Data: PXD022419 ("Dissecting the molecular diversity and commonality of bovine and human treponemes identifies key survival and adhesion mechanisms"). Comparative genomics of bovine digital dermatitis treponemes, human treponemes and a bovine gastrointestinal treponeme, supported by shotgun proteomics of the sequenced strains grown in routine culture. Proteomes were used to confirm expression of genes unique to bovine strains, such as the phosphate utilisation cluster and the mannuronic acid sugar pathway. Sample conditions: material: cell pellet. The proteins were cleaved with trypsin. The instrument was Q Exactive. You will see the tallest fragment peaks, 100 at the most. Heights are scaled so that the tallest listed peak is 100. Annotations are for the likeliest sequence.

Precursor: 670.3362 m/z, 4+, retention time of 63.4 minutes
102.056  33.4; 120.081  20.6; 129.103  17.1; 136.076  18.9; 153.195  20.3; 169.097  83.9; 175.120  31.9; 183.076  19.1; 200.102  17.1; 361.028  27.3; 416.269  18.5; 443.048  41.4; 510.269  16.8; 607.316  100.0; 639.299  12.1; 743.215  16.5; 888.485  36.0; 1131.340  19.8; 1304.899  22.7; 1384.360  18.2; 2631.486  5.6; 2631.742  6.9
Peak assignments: 175.120 y1 +R | 510.269 y4 +TAY | 607.316 y5 +P | 888.485 y8 +PAI | 200.102 b2 +AQ | 183.076 b2-17 | 102.056 imm(E) | 136.076 imm(Y)
Candidate sequences:
- AQAYKEWDENILEEAPAIPTAYR	tentative
Observed mass: 2677.316 Da